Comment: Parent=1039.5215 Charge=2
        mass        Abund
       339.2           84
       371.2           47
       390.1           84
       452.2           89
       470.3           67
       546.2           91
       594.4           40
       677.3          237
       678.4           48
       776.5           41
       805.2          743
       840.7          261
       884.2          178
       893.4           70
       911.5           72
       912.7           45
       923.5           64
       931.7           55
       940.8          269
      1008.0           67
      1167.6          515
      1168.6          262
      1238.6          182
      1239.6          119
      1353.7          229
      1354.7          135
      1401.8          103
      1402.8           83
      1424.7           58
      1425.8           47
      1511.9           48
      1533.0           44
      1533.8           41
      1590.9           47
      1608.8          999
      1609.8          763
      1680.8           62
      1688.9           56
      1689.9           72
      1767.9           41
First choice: VVISAPSADAPM[Oxidation]FVMGVNEK
How sure: 98%
Modifications: oxidation on M12; Chemical formula: C91H148N22O29S2; Precursor mass error: +2.9 ppm; Matched intensity: 93%; Neutral mass: 2077.028 Da
Annotation:
ion	m/z
a4	371.2
y3	390.1
b5-H2O	452.2
b5	470.3
y5	546.2
y6	677.3
y6 13C	678.4
y7	776.5
y15^2	805.2
y16^2 or b9	840.7
y17^2	884.2
b10-H2O	893.4
b10	911.5
y8	923.5
y18^2	940.8
y10	1167.6
y10 13C	1168.6
y11	1238.6
y11 13C	1239.6
y12	1353.7
y12 13C	1354.7
b14	1401.8
b14 13C	1402.8
y13	1424.7
y13 13C	1425.8
b15	1533.0
b15 13C	1533.8
y15-H2O	1590.9
y15	1608.8
y15 13C	1609.8
b17	1688.9
b17 13C	1689.9

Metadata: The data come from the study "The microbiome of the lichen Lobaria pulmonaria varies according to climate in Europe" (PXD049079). The peptides come from proteins digested with trypsin. Acquisition: CID on LTQ Orbitrap Elite. Fragments were measured at unit resolution, so match them within 0.5 m/z.